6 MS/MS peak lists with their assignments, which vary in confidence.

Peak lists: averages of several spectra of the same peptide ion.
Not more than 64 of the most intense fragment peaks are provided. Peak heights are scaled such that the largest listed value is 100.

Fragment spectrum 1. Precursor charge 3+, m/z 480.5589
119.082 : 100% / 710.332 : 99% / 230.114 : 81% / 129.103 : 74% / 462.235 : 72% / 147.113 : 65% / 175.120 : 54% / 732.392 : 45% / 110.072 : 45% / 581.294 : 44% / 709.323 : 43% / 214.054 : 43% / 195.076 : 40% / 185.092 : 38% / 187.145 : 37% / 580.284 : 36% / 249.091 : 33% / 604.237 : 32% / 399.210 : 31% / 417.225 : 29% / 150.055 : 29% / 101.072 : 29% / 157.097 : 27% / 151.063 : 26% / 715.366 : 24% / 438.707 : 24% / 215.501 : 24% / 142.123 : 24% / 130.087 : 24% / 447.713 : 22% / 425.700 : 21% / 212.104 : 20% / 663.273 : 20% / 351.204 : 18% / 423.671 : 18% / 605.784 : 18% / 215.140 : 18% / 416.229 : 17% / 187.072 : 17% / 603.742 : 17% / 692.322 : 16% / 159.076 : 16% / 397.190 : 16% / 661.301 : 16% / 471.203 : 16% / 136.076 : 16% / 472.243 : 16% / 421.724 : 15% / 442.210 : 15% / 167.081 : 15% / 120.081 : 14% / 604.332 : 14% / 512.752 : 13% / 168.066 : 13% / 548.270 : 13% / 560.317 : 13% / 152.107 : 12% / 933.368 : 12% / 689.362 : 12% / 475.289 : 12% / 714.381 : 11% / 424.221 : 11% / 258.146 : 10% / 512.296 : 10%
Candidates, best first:
  TQDATHG(+15.99)NSLSHR (99%)
Share of listed intensity explained: 18%
Peak identities:
119.082 : 100% (n/a) / 710.332 : 99% (n/a) / 230.114 : 81% (b2) / 129.103 : 74% (n/a) / 462.235 : 72% (n/a) / 147.113 : 65% (n/a) / 175.120 : 54% (y1) / 732.392 : 45% (n/a) / 110.072 : 45% (imm. H) / 581.294 : 44% (n/a) / 709.323 : 43% (n/a) / 214.054 : 43% (n/a) / 195.076 : 40% (n/a) / 185.092 : 38% (n/a) / 187.145 : 37% (n/a) / 580.284 : 36% (n/a) / 249.091 : 33% (n/a) / 604.237 : 32% (n/a) / 399.210 : 31% (y3) / 417.225 : 29% (n/a) / 150.055 : 29% (n/a) / 101.072 : 29% (imm. Q) / 157.097 : 27% (n/a) / 151.063 : 26% (n/a) / 715.366 : 24% (n/a) / 438.707 : 24% (n/a) / 215.501 : 24% (n/a) / 142.123 : 24% (n/a) / 130.087 : 24% (n/a) / 447.713 : 22% (n/a) / 425.700 : 21% (n/a) / 212.104 : 20% (b2-H2O) / 663.273 : 20% (n/a) / 351.204 : 18% (n/a) / 423.671 : 18% (n/a) / 605.784 : 18% (y11++) / 215.140 : 18% (n/a) / 416.229 : 17% (n/a) / 187.072 : 17% (n/a) / 603.742 : 17% (n/a) / 692.322 : 16% (n/a) / 159.076 : 16% (n/a) / 397.190 : 16% (n/a) / 661.301 : 16% (y12-NH3++) / 471.203 : 16% (n/a) / 136.076 : 16% (n/a) / 472.243 : 16% (n/a) / 421.724 : 15% (n/a) / 442.210 : 15% (n/a) / 167.081 : 15% (n/a) / 120.081 : 14% (n/a) / 604.332 : 14% (n/a) / 512.752 : 13% (y9++) / 168.066 : 13% (n/a) / 548.270 : 13% (y10++) / 560.317 : 13% (n/a) / 152.107 : 12% (n/a) / 933.368 : 12% (n/a) / 689.362 : 12% (n/a) / 475.289 : 12% (n/a) / 714.381 : 11% (n/a) / 424.221 : 11% (n/a) / 258.146 : 10% (n/a) / 512.296 : 10% (y4)

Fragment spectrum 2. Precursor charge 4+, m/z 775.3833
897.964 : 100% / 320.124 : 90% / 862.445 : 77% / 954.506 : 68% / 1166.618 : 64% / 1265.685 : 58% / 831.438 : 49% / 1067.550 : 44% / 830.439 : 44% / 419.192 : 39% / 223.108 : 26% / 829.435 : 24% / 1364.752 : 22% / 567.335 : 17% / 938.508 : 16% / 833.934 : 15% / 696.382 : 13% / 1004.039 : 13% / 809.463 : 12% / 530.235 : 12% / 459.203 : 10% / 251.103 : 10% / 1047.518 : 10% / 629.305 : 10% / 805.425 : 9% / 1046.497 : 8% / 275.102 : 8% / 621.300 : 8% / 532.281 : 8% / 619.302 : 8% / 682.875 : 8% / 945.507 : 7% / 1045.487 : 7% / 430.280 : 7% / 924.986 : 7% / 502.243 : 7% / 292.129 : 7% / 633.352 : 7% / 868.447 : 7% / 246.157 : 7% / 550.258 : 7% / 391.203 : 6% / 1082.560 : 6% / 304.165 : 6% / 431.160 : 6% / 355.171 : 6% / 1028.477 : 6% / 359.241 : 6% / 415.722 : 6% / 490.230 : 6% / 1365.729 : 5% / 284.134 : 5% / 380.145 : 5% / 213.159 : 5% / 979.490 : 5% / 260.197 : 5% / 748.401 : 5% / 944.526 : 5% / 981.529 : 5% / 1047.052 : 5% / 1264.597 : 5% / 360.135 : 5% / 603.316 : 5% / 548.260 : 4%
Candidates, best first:
  TY(+28.99)DAHRDGFVIAGGGGMVVVEELEHALAR (99%)
Share of listed intensity explained: 66%
Peak identities:
897.964 : 100% (y18++) / 320.124 : 90% (int. DGF) / 862.445 : 77% (y17++) / 954.506 : 68% (y19++) / 1166.618 : 64% (y10) / 1265.685 : 58% (y11) / 831.438 : 49% (n/a) / 1067.550 : 44% (y9) / 830.439 : 44% (n/a) / 419.192 : 39% (int. DGFV) / 223.108 : 26% (n/a) / 829.435 : 24% (n/a) / 1364.752 : 22% (y12) / 567.335 : 17% (y5) / 938.508 : 16% (y8) / 833.934 : 15% (y16++) / 696.382 : 13% (y6) / 1004.039 : 13% (y20++) / 809.463 : 12% (y7) / 530.235 : 12% (n/a) / 459.203 : 10% (n/a) / 251.103 : 10% (n/a) / 1047.518 : 10% (n/a) / 629.305 : 10% (n/a) / 805.425 : 9% (y15++) / 1046.497 : 8% (n/a) / 275.102 : 8% (n/a) / 621.300 : 8% (n/a) / 532.281 : 8% (n/a) / 619.302 : 8% (n/a) / 682.875 : 8% (y12++) / 945.507 : 7% (y19-H2O++) / 1045.487 : 7% (n/a) / 430.280 : 7% (y4) / 924.986 : 7% (n/a) / 502.243 : 7% (n/a) / 292.129 : 7% (n/a) / 633.352 : 7% (y11++) / 868.447 : 7% (n/a) / 246.157 : 7% (y2) / 550.258 : 7% (n/a) / 391.203 : 6% (n/a) / 1082.560 : 6% (n/a) / 304.165 : 6% (int. GFV) / 431.160 : 6% (n/a) / 355.171 : 6% (n/a) / 1028.477 : 6% (n/a) / 359.241 : 6% (y3) / 415.722 : 6% (n/a) / 490.230 : 6% (n/a) / 1365.729 : 5% (n/a) / 284.134 : 5% (n/a) / 380.145 : 5% (n/a) / 213.159 : 5% (int. VI) / 979.490 : 5% (n/a) / 260.197 : 5% (n/a) / 748.401 : 5% (y13++) / 944.526 : 5% (n/a) / 981.529 : 5% (n/a) / 1047.052 : 5% (n/a) / 1264.597 : 5% (n/a) / 360.135 : 5% (n/a) / 603.316 : 5% (n/a) / 548.260 : 4% (n/a)

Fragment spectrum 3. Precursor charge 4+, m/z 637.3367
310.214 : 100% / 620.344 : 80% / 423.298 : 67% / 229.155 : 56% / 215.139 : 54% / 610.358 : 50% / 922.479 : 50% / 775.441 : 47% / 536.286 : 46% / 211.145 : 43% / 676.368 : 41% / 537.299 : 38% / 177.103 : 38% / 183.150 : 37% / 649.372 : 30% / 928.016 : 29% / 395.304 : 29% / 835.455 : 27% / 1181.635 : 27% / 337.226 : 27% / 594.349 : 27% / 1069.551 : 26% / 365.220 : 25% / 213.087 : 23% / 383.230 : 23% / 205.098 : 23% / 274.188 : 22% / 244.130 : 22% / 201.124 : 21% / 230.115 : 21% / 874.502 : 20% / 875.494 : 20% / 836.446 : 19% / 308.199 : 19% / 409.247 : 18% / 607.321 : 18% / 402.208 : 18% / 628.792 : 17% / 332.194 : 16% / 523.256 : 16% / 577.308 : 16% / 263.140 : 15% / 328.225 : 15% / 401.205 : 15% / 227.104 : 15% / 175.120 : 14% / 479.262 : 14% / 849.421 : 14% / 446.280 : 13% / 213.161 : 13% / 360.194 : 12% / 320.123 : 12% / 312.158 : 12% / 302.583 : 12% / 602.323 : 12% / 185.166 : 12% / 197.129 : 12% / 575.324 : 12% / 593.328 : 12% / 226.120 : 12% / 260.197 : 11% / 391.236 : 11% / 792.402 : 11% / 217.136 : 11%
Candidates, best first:
  LDLQNGRIDGVFGDTAVVTEWLK (90%)
Share of listed intensity explained: 14%
Peak identities:
310.214 : 100% (n/a) / 620.344 : 80% (n/a) / 423.298 : 67% (n/a) / 229.155 : 56% (n/a) / 215.139 : 54% (n/a) / 610.358 : 50% (n/a) / 922.479 : 50% (n/a) / 775.441 : 47% (y6) / 536.286 : 46% (n/a) / 211.145 : 43% (n/a) / 676.368 : 41% (y5) / 537.299 : 38% (n/a) / 177.103 : 38% (n/a) / 183.150 : 37% (n/a) / 649.372 : 30% (n/a) / 928.016 : 29% (n/a) / 395.304 : 29% (n/a) / 835.455 : 27% (n/a) / 1181.635 : 27% (b11) / 337.226 : 27% (n/a) / 594.349 : 27% (n/a) / 1069.551 : 26% (n/a) / 365.220 : 25% (n/a) / 213.087 : 23% (n/a) / 383.230 : 23% (n/a) / 205.098 : 23% (n/a) / 274.188 : 22% (n/a) / 244.130 : 22% (n/a) / 201.124 : 21% (a2) / 230.115 : 21% (n/a) / 874.502 : 20% (y7) / 875.494 : 20% (y7 M+1) / 836.446 : 19% (n/a) / 308.199 : 19% (n/a) / 409.247 : 18% (n/a) / 607.321 : 18% (n/a) / 402.208 : 18% (n/a) / 628.792 : 17% (n/a) / 332.194 : 16% (n/a) / 523.256 : 16% (n/a) / 577.308 : 16% (n/a) / 263.140 : 15% (n/a) / 328.225 : 15% (n/a) / 401.205 : 15% (n/a) / 227.104 : 15% (n/a) / 175.120 : 14% (n/a) / 479.262 : 14% (n/a) / 849.421 : 14% (n/a) / 446.280 : 13% (y3) / 213.161 : 13% (n/a) / 360.194 : 12% (n/a) / 320.123 : 12% (n/a) / 312.158 : 12% (n/a) / 302.583 : 12% (n/a) / 602.323 : 12% (n/a) / 185.166 : 12% (n/a) / 197.129 : 12% (n/a) / 575.324 : 12% (y4) / 593.328 : 12% (n/a) / 226.120 : 12% (n/a) / 260.197 : 11% (y2) / 391.236 : 11% (n/a) / 792.402 : 11% (b15-H2O++) / 217.136 : 11% (n/a)

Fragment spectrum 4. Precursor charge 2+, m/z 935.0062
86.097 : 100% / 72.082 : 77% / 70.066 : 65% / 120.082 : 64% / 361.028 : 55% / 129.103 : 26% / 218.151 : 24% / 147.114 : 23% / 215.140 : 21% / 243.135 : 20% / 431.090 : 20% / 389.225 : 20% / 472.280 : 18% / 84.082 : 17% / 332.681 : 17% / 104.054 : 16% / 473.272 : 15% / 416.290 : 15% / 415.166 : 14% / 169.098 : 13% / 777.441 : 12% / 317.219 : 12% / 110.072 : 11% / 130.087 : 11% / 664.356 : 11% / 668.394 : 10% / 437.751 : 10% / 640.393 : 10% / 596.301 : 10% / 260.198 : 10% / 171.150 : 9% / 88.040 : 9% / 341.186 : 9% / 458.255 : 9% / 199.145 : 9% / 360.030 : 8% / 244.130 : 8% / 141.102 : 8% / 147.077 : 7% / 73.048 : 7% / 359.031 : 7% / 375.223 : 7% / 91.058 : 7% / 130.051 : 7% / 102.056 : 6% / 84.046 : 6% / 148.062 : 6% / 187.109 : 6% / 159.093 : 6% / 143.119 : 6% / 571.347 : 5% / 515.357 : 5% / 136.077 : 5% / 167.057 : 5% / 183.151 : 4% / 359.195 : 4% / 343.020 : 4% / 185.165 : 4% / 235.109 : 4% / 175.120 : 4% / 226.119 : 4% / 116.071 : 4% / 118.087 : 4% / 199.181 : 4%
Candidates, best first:
  LRQHELPAM(+15.99)DFVVVAK (98%)
Share of listed intensity explained: 63%
Peak identities:
86.097 : 100% (imm. L/I) / 72.082 : 77% (imm. V) / 70.066 : 65% (imm. P) / 120.082 : 64% (imm. F) / 361.028 : 55% (n/a) / 129.103 : 26% (y1-H2O) / 218.151 : 24% (y2) / 147.114 : 23% (y1) / 215.140 : 21% (int. EL-CO) / 243.135 : 20% (int. EL) / 431.090 : 20% (n/a) / 389.225 : 20% (n/a) / 472.280 : 18% (n/a) / 84.082 : 17% (imm. K-NH3) / 332.681 : 17% (n/a) / 104.054 : 16% (imm. M) / 473.272 : 15% (b8++) / 416.290 : 15% (y4) / 415.166 : 14% (n/a) / 169.098 : 13% (int. PA) / 777.441 : 12% (b6) / 317.219 : 12% (y3) / 110.072 : 11% (imm. H) / 130.087 : 11% (y1-NH3) / 664.356 : 11% (b5) / 668.394 : 10% (n/a) / 437.751 : 10% (n/a) / 640.393 : 10% (n/a) / 596.301 : 10% (n/a) / 260.198 : 10% (n/a) / 171.150 : 9% (int. VV-CO) / 88.040 : 9% (imm. D) / 341.186 : 9% (n/a) / 458.255 : 9% (n/a) / 199.145 : 9% (int. VV) / 360.030 : 8% (n/a) / 244.130 : 8% (n/a) / 141.102 : 8% (int. PA-CO) / 147.077 : 7% (n/a) / 73.048 : 7% (n/a) / 359.031 : 7% (n/a) / 375.223 : 7% (n/a) / 91.058 : 7% (n/a) / 130.051 : 7% (n/a) / 102.056 : 6% (imm. E) / 84.046 : 6% (imm. E-H2O) / 148.062 : 6% (n/a) / 187.109 : 6% (n/a) / 159.093 : 6% (n/a) / 143.119 : 6% (n/a) / 571.347 : 5% (n/a) / 515.357 : 5% (y5) / 136.077 : 5% (n/a) / 167.057 : 5% (n/a) / 183.151 : 4% (n/a) / 359.195 : 4% (n/a) / 343.020 : 4% (n/a) / 185.165 : 4% (n/a) / 235.109 : 4% (n/a) / 175.120 : 4% (n/a) / 226.119 : 4% (n/a) / 116.071 : 4% (n/a) / 118.087 : 4% (n/a) / 199.181 : 4% (n/a)

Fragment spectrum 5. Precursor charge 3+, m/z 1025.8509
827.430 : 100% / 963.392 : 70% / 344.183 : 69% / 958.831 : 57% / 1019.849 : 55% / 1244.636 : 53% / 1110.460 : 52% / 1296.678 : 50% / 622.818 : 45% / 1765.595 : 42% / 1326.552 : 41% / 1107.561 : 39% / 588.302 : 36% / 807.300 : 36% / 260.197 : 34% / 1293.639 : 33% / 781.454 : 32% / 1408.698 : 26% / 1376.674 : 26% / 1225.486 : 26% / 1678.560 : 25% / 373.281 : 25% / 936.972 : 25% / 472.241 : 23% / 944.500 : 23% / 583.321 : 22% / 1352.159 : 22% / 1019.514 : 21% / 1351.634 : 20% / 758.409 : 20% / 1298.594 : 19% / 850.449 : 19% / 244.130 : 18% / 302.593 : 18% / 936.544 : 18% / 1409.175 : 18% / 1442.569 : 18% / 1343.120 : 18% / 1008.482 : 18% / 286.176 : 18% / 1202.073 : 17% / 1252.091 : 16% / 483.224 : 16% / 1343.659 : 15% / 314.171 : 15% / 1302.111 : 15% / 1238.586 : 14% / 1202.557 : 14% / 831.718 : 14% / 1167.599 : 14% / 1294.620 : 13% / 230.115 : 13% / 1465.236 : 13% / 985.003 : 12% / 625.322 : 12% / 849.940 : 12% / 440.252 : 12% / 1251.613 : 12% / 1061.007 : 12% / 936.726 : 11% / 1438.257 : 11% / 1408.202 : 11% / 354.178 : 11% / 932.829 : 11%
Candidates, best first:
  EAPGQPEPVRTVDALGN(+0.98)VHYDDNQVILK (60%)
  EAPGQ(+0.98)PEPVRTVDALGNVHYDDNQVILK (30%)
Peak identities (first sequence):
827.430 : 100% (n/a) / 963.392 : 70% (n/a) / 344.183 : 69% (n/a) / 958.831 : 57% (n/a) / 1019.849 : 55% (p-H2O+++) / 1244.636 : 53% (y10) / 1110.460 : 52% (n/a) / 1296.678 : 50% (n/a) / 622.818 : 45% (y10++) / 1765.595 : 42% (n/a) / 1326.552 : 41% (n/a) / 1107.561 : 39% (y9) / 588.302 : 36% (n/a) / 807.300 : 36% (n/a) / 260.197 : 34% (y2) / 1293.639 : 33% (b24-H2O++) / 781.454 : 32% (n/a) / 1408.698 : 26% (b26++) / 1376.674 : 26% (b13) / 1225.486 : 26% (n/a) / 1678.560 : 25% (n/a) / 373.281 : 25% (y3) / 936.972 : 25% (n/a) / 472.241 : 23% (n/a) / 944.500 : 23% (y8) / 583.321 : 22% (n/a) / 1352.159 : 22% (b25++) / 1019.514 : 21% (n/a) / 1351.634 : 20% (n/a) / 758.409 : 20% (y13++) / 1298.594 : 19% (n/a) / 850.449 : 19% (y15++) / 244.130 : 18% (n/a) / 302.593 : 18% (n/a) / 936.544 : 18% (n/a) / 1409.175 : 18% (n/a) / 1442.569 : 18% (n/a) / 1343.120 : 18% (b25-H2O++) / 1008.482 : 18% (n/a) / 286.176 : 18% (n/a) / 1202.073 : 17% (n/a) / 1252.091 : 16% (n/a) / 483.224 : 16% (b5) / 1343.659 : 15% (y11) / 314.171 : 15% (n/a) / 1302.111 : 15% (n/a) / 1238.586 : 14% (b23++) / 1202.557 : 14% (n/a) / 831.718 : 14% (n/a) / 1167.599 : 14% (n/a) / 1294.620 : 13% (n/a) / 230.115 : 13% (n/a) / 1465.236 : 13% (b27++) / 985.003 : 12% (b19++) / 625.322 : 12% (n/a) / 849.940 : 12% (n/a) / 440.252 : 12% (n/a) / 1251.613 : 12% (n/a) / 1061.007 : 12% (n/a) / 936.726 : 11% (n/a) / 1438.257 : 11% (y26++) / 1408.202 : 11% (n/a) / 354.178 : 11% (int. APGQ) / 932.829 : 11% (n/a)

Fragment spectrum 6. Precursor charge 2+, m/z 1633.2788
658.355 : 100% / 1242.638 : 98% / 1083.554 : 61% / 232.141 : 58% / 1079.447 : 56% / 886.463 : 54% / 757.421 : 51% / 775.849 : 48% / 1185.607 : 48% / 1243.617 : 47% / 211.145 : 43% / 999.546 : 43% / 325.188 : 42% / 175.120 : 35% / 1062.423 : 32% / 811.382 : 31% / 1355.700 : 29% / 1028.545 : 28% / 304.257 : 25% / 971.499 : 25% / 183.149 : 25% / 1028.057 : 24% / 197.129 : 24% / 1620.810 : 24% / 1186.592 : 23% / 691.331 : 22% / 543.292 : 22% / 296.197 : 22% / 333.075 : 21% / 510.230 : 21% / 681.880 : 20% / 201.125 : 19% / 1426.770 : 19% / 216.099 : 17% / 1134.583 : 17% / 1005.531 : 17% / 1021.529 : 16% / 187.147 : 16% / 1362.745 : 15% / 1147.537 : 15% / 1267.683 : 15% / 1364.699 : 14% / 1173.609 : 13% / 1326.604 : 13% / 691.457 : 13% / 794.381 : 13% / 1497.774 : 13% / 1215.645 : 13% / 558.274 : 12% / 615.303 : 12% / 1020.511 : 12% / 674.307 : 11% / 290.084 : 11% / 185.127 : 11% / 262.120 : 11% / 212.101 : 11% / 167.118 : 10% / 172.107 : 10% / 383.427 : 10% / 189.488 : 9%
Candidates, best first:
  EGNNLYC(+57.02)EVPINFAM(+15.99)AALGGEIEVPTLDGR (90%)
Share of listed intensity explained: 56%
Peak identities:
658.355 : 100% (y6) / 1242.638 : 98% (y12) / 1083.554 : 61% (n/a) / 232.141 : 58% (y2) / 1079.447 : 56% (b9) / 886.463 : 54% (y8) / 757.421 : 51% (y7) / 775.849 : 48% (n/a) / 1185.607 : 48% (y11) / 1243.617 : 47% (n/a) / 211.145 : 43% (int. PI) / 999.546 : 43% (y9) / 325.188 : 42% (int. PIN) / 175.120 : 35% (y1) / 1062.423 : 32% (b9-NH3) / 811.382 : 31% (n/a) / 1355.700 : 29% (y13) / 1028.545 : 28% (n/a) / 304.257 : 25% (n/a) / 971.499 : 25% (n/a) / 183.149 : 25% (int. PI-CO) / 1028.057 : 24% (n/a) / 197.129 : 24% (int. VP) / 1620.810 : 24% (n/a) / 1186.592 : 23% (y11 M+1) / 691.331 : 22% (n/a) / 543.292 : 22% (y5-H2O) / 296.197 : 22% (n/a) / 333.075 : 21% (n/a) / 510.230 : 21% (b5-H2O) / 681.880 : 20% (n/a) / 201.125 : 19% (n/a) / 1426.770 : 19% (y14) / 216.099 : 17% (n/a) / 1134.583 : 17% (y22-H2O++) / 1005.531 : 17% (n/a) / 1021.529 : 16% (n/a) / 187.147 : 16% (n/a) / 1362.745 : 15% (n/a) / 1147.537 : 15% (n/a) / 1267.683 : 15% (n/a) / 1364.699 : 14% (n/a) / 1173.609 : 13% (n/a) / 1326.604 : 13% (n/a) / 691.457 : 13% (n/a) / 794.381 : 13% (n/a) / 1497.774 : 13% (y15) / 1215.645 : 13% (n/a) / 558.274 : 12% (n/a) / 615.303 : 12% (n/a) / 1020.511 : 12% (n/a) / 674.307 : 11% (n/a) / 290.084 : 11% (int. C(+57.02)E) / 185.127 : 11% (int. AL) / 262.120 : 11% (int. NF) / 212.101 : 11% (n/a) / 167.118 : 10% (n/a) / 172.107 : 10% (n/a) / 383.427 : 10% (n/a) / 189.488 : 9% (n/a)

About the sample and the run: Sample source (organism): Escherichia coli. The technique used to fragment the peptides was HCD.